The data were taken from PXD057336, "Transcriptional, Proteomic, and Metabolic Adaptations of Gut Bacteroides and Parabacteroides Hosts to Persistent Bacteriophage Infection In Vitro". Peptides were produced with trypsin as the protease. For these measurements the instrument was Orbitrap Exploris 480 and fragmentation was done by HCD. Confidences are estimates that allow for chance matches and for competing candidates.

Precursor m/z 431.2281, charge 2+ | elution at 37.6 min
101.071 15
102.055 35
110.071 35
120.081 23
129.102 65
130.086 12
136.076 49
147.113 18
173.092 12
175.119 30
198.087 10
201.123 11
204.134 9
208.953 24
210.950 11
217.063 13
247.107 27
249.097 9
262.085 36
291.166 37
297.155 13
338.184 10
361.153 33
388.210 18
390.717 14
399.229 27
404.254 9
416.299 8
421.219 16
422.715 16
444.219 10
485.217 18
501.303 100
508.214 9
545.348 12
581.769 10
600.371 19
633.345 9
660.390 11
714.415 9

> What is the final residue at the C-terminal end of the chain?
Lysine, written K.

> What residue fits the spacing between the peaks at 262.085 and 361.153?
The interval measures 99.068 and matches valine (V), residue mass 99.068.

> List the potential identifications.
M[Oxidation]NVPISGK
Estimated probability: 0.99

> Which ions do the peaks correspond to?
147.113: y1 | 204.134: y2 | 291.166: y3 | 404.254: y4 | 501.303: y5 | 600.371: y6 | 714.415: y7 | 262.085: b2 | 361.153: b3 | 129.102: y1-H2O | 130.086: y1-NH3 | 198.087: b2-CH4SO | 297.155: b3-CH4SO | 399.229: prec-CH4SO^2 | 422.715: prec-NH3^2

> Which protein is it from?
Inositol-3-phosphate synthase (HMPREF2531_00913, A0A139LSI7, Bacteroides intestinalis), residues 235 to 242; it is shared, with other genes numbering 5.